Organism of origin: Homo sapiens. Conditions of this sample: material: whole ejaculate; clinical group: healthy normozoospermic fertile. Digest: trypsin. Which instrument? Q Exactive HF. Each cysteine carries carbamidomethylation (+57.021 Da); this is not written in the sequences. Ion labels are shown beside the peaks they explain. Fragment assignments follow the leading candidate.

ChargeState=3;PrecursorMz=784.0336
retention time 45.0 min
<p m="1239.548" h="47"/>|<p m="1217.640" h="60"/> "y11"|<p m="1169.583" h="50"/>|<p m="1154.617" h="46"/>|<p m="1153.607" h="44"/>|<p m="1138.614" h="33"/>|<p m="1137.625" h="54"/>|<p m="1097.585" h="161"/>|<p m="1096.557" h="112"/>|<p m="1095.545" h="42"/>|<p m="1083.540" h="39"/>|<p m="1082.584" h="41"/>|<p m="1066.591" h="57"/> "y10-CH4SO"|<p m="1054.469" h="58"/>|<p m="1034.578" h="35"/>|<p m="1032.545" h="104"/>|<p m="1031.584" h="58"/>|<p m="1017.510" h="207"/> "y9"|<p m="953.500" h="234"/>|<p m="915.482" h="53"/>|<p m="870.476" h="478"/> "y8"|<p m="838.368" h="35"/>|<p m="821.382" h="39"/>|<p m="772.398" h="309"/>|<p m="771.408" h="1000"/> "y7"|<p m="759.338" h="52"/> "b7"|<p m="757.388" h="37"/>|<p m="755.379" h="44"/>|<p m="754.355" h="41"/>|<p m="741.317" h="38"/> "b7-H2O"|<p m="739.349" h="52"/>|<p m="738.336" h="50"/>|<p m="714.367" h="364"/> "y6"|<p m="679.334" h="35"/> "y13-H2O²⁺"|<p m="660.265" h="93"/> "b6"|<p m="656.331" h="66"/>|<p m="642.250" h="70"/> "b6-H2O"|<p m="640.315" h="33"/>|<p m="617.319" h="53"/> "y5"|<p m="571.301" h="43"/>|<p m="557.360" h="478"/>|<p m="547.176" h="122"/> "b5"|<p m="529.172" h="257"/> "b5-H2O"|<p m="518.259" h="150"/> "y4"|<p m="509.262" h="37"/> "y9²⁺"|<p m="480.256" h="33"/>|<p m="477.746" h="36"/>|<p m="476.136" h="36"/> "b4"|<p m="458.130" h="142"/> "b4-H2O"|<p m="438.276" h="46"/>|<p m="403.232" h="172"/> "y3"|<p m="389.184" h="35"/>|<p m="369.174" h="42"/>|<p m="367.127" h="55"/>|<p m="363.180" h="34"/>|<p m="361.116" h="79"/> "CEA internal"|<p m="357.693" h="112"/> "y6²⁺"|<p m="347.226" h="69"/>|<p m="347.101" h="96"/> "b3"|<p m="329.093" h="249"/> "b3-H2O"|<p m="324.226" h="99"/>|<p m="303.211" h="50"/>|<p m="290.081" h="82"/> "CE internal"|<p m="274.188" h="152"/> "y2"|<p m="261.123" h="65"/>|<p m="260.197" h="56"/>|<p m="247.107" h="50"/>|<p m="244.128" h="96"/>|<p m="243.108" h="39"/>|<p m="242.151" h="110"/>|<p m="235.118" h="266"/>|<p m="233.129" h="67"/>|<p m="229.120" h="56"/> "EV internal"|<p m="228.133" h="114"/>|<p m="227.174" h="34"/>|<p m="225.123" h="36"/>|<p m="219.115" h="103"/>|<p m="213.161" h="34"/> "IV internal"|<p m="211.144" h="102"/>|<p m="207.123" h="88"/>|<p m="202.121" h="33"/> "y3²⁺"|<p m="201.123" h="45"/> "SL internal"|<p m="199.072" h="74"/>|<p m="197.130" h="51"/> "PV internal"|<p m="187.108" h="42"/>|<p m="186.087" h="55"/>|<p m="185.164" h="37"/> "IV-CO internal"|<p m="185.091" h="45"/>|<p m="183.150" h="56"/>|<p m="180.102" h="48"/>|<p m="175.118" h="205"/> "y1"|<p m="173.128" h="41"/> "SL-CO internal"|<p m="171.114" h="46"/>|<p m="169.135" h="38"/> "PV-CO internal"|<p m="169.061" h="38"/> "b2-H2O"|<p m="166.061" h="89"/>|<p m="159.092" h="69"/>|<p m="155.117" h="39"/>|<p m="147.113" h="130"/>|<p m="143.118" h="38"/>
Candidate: EGCEAIVDTGTSLM[Oxidation]VGPVDEVR
Estimated confidence: 99%
Mods: oxidation on M14
Elemental formula: C96H160N26O38S2
Mass error: -1.6 ppm
Share of listed intensity explained: 49%
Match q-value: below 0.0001
Protein: Cathepsin D (CTSD, P07339)
Location: 288-309